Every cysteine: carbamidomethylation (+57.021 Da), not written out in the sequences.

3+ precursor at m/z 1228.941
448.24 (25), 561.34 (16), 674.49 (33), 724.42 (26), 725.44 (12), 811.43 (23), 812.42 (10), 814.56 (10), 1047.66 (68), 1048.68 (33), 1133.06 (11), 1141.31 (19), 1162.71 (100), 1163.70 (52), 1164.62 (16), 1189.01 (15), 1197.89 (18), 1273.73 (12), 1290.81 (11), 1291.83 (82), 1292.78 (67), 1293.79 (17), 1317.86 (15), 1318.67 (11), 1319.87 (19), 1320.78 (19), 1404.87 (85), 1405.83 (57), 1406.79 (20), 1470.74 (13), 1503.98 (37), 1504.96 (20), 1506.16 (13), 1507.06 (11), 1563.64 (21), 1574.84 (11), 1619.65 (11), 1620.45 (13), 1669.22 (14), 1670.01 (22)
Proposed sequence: FDKGYISPYFVTDTESMEAVLEDPYILIVN[Deamidated]SK
How sure: more likely than not, 80%
Ion assignments:
448.24 25 b(4) or y(4)
561.34 16 y(5)
674.49 33 y(6)
724.42 26 b(6)
725.44 12 b(6) 13C
811.43 23 b(7)
812.42 10 b(7) 13C
814.56 10 unknown
1047.66 68 y(9)
1048.68 33 y(9) 13C
1133.06 11 unknown
1141.31 19 b(20)(2+)
1162.71 100 y(10)
1163.70 52 y(10) 13C
1164.62 16 unknown
1189.01 15 unknown
1197.89 18 b(21)(2+)
1273.73 12 y(11)-H2O
1290.81 11 unknown
1291.83 82 y(11)
1292.78 67 y(11) 13C
1293.79 17 unknown
1317.86 15 b(11)
1318.67 11 b(11) 13C
1319.87 19 b(23)(2+)
1320.78 19 unknown
1404.87 85 y(12)
1405.83 57 y(12) 13C
1406.79 20 unknown
1470.74 13 unknown
1503.98 37 y(13)
1504.96 20 y(13) 13C
1506.16 13 unknown
1507.06 11 unknown
1563.64 21 unknown
1574.84 11 y(14)
1619.65 11 y(28)(2+) or b(28)(2+)
1620.45 13 unknown
1669.22 14 b(29)(2+)
1670.01 22 unknown

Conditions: Species of origin: Cutibacterium granulosum DSM 20700. For digestion, trypsin was used. Mass spectrometer: Orbitrap Fusion Lumos. Fragmentation method: CID. MS2 resolution: low (0.5 m/z tolerance).